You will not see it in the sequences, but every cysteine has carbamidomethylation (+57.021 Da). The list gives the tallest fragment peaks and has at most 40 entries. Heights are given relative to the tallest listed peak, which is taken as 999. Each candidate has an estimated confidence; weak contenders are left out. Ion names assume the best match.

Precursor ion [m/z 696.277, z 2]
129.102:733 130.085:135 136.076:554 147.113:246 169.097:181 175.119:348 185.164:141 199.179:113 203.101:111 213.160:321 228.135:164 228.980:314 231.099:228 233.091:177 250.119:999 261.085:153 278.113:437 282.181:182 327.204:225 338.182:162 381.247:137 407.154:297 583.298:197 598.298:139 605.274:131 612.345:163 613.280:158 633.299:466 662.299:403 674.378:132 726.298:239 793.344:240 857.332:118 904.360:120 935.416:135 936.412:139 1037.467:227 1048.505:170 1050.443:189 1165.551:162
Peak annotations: [(147.113, "y1 +K"), (726.298, "y6"), (857.332, "y7 +M"), (278.113, "b2 +NY"), (407.154, "b3 +E"), (129.102, "y1-H2O"), (130.085, "y1-NH3"), (605.274, "y5-CH4SO"), (662.299, "y6-CH4SO"), (793.344, "y7-CH4SO"), (1050.443, "y9-CH4SO"), (261.085, "b2-NH3"), (250.119, "a2"), (136.076, "Imm-Y")]
First choice: NYEQMGPM(ox)MM(ox)K
Confidence: uncertain, 40%
Other possibilities: NYEQMGPM(ox)M(ox)MK, outside chance, 35%; NYEQMGPMM(ox)M(ox)K, outside chance, 15%
The doubt is over which residue is modified.
Measured neutral mass: 1390.539 Da

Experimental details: The sample: organism: Metallosphaera javensis; material: whole cells; treatment: none (host monoculture). For digestion, trypsin was used. Setup: Orbitrap Exploris 480, HCD.